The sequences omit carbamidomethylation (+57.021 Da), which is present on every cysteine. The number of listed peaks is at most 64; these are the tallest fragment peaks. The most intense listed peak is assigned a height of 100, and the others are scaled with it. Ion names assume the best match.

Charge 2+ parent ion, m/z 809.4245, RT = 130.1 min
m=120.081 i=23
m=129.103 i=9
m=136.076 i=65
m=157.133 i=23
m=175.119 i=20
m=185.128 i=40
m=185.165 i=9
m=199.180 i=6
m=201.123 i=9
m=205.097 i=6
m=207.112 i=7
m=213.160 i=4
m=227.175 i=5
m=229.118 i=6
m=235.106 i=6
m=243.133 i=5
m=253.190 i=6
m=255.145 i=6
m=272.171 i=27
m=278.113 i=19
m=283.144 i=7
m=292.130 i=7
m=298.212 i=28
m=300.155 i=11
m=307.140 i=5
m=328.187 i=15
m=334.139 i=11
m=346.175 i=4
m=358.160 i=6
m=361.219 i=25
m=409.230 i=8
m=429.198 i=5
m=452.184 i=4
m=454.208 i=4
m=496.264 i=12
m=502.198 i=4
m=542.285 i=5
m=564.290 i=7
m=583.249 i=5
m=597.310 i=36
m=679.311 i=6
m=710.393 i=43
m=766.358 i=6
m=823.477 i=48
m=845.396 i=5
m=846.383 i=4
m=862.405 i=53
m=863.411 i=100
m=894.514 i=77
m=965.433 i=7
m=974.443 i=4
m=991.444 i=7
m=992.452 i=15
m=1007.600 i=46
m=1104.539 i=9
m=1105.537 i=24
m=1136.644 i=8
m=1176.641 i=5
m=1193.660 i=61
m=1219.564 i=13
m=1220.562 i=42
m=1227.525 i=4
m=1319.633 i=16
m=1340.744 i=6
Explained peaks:
175.12  y1 +R
272.17  y2 +P
409.23  y3 +H
496.26  y4 +S
597.31  y5 +T
710.39  y6 +L
823.48  y7 +L
894.51  y8 +A
1007.60  y9 +L
1136.64  y10 +E
1193.66  y11 +G
278.11  b3 +GGY
255.15  y2-NH3
1176.64  y11-NH3
157.13  int(LA-CO)
185.13  int(LA)
199.18  int(LL-CO)
205.10  int(FG)
227.18  int(LL)
243.13  int(EL)
298.21  int(LAL)
300.16  int(GEL)
334.14  int(FGE)
120.08  imm F
136.08  imm Y
Hits:
1. GGYFGELALLTSHPR: 0.99
Mods: none | Formula: C74H112N20O21 | Theoretical neutral mass: 1616.8311 Da | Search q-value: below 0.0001 | Taxon: Schistosoma mansoni | Measured neutral mass: 1616.834 Da | Order taken from the database: G1-Y3

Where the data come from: The biological source of the sample is Schistosoma mansoni. Conditions of this sample: material: male head; time: adult, 45 days after mouse infection; sex: male. Proteins were cut into peptides with trypsin.